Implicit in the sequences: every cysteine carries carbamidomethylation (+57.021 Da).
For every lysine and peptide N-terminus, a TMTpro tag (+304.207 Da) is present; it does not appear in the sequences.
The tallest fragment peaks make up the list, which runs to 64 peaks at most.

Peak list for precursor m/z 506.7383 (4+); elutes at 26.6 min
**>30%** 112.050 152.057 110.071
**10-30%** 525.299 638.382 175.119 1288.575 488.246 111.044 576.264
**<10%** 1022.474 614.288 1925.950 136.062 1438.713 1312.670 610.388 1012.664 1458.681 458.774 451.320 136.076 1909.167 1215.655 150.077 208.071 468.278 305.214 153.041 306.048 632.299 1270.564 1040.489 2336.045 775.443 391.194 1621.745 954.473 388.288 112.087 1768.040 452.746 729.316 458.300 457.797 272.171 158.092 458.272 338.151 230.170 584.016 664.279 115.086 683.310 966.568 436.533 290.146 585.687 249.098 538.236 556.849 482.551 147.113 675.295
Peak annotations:
* 175.12 = y1
* 290.15 = y2
* 391.19 = y3
* 488.25 = y4
* 468.28 = b1
* 525.30 = b2
* 638.38 = b3
* 775.44 = b4
* 452.75 = b5++
* 1312.67 = b8
* 158.09 = y1-NH3
* 614.29 = y6-H3PO4
* 729.32 = y7-H3PO4
* 1022.47 = y9-H3PO4
* 576.26 = y10-H3PO4++
* 1288.58 = y11-H3PO4
* 1458.68 = y13-H3PO4
* 1438.71 = b10-H3PO4
* 610.39 = a3
* 538.24 = internal EHRD
* 110.07 = Imm-H
* 112.09 = Imm-R-NH3
* 136.08 = Imm-Y
* 305.21 = cleaved tag
Rank 1: YGLHEHRDGS[Phospho]PTDR
Confidence: 99%
Modifications: phosphorylation on S10
Formula: C76[13C]7H128N25[15N]2O30P
Mass error: +0.4 ppm
Intensity explained: 40%
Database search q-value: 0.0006
Protein match: RELT-like protein 2 (Rell2, Q5FVJ4)
Location: 178-191
Species: Rattus norvegicus
Observed mass: 2022.924 Da

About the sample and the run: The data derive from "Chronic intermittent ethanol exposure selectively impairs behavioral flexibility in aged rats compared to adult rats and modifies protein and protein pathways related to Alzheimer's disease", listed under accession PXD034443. The sample was taken from Rattus norvegicus. Conditions of this sample: material: hippocampus; time: young adult (8 weeks old at start); extract: phosphopeptide enrichment; tmt mix: ethanol gavage and water gavage rats; fraction: 10. Enzymatic digestion was performed using trypsin. Source instrument: Q Exactive HF.